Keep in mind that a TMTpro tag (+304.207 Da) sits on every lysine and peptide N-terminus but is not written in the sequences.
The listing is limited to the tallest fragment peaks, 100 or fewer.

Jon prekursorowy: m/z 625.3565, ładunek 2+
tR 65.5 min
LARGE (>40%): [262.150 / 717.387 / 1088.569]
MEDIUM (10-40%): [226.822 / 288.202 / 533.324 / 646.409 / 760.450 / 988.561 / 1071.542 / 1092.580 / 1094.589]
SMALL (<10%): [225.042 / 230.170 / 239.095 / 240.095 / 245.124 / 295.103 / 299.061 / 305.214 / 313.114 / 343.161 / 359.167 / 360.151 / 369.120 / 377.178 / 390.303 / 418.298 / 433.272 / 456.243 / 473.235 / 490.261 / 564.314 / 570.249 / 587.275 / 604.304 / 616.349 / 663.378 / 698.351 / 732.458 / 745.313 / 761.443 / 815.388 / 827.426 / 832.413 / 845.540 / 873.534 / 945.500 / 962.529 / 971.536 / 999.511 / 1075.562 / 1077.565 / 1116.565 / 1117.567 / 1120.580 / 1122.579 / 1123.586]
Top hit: LDLNLDSR
Estimated confidence: near certain
Modifications: only the fixed ones; Formula: C47[13C]7H93N13[15N]2O18; Bonds covered: 6 of 7; Protein match: Flagellar hook protein FlgE (flgE, Q6MHY9); Location: 162-169; Taxon: Bdellovibrio bacteriovorus; Residues whose order the peaks leave open: S7-R8
Annotated peaks: 245.12 [y2-NH3] | 262.15 [y2] | 305.21 [intact tag] | 343.16 [internal DLN] | 359.17 [y3-H2O] | 360.15 [y3-NH3] | 377.18 [y3] | 390.30 [a1] | 418.30 [b1] | 456.24 [internal DLNL] | 473.24 [y4-NH3] | 490.26 [y4] | 533.32 [b2] | 587.28 [y5-NH3] | 604.30 [y5] | 616.35 [precursor-H2O^2] | 646.41 [b3] | 717.39 [y6] | 732.46 [a4] | 760.45 [b4] | 815.39 [y7-NH3] | 832.41 [y7] | 845.54 [a5] | 873.53 [b5] | 971.54 [b6-NH3] | 988.56 [b6]

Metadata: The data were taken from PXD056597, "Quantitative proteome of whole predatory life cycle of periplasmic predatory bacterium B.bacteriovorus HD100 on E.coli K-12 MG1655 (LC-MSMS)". Taxon: Bdellovibrio bacteriovorus HD100. Recorded for this sample: strain: HD100 and K-12 MG1655; material: cell pellet; genotype: wild type; medium: Ca/HEPES buffer. Proteins were proteolysed with trypsin. Tandem mass spectra were obtained on Orbitrap Fusion Lumos.